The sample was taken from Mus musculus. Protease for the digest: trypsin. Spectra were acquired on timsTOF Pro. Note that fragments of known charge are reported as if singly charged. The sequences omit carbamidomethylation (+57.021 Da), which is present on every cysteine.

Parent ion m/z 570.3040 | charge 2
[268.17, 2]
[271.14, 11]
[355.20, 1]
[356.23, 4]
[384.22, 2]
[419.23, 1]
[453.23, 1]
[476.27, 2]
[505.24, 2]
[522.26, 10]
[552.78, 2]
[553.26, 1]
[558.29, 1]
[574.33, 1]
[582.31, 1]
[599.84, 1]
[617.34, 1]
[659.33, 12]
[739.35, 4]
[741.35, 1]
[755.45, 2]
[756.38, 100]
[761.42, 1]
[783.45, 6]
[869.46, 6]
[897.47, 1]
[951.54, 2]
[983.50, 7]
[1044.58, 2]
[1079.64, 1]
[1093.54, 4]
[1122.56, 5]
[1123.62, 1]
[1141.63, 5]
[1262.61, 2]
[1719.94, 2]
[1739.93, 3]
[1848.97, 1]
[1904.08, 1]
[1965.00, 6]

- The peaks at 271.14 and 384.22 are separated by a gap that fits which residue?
  The gap is 113.08, which matches leucine or isoleucine (L/I), residue mass 113.08.

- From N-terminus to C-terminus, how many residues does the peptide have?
  10 residues.

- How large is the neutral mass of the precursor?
  Take the m/z, subtract 1.00728, multiply what remains by 2, and you get 1138.593 Da.

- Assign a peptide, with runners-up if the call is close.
  1. GVNIPHSPYR (99%)

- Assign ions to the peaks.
  - b3+, 271.14
- a4+, 356.23
- b4+, 384.22
- y4-NH3+, 505.24
- y4+, 522.26
- y5+, 659.33
- y6-NH3+, 739.35
- y6+, 756.38
- y7+, 869.46
- y8+, 983.50

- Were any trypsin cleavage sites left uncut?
  No missed cleavages.

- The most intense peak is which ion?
  Peak at m/z 756.38, assigned y6+: the last 6 residues (PHSPYR), charge 1+.

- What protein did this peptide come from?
  Filamin-B (Flnb, Q80X90), residues 724 to 733.